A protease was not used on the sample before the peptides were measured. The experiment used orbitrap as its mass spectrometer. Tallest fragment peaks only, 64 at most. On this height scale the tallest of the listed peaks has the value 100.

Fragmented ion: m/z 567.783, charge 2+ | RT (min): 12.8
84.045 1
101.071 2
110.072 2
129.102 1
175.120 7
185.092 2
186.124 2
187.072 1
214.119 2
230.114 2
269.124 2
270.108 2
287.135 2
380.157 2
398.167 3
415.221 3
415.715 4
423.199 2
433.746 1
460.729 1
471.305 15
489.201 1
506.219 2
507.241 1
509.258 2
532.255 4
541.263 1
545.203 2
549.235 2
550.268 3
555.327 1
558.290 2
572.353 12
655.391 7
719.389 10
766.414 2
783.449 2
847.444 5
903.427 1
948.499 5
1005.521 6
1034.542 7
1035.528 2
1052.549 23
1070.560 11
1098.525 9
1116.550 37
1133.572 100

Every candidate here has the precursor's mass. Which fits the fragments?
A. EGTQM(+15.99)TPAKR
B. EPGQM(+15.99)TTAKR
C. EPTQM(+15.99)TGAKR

Answer: A (EGTQM(+15.99)TPAKR).

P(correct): 0.99
Peak labels: 84.05 = imm E-H2O | 101.07 = imm Q | 175.12 = y1 | 187.07 = b2 | 269.12 = int GTQ-H2O | 270.11 = b3-H2O | 287.14 = int GTQ | 398.17 = b4-H2O | 415.22 = y7-H2O++ | 415.72 = y7-NH3++ | 471.31 = y4 | 545.20 = b5-H2O | 555.33 = y5-NH3 | 572.35 = y5 | 655.39 = y6-CH4SO | 719.39 = y6 | 783.45 = y7-CH4SO | 847.44 = y7 | 948.50 = y8 | 1005.52 = y9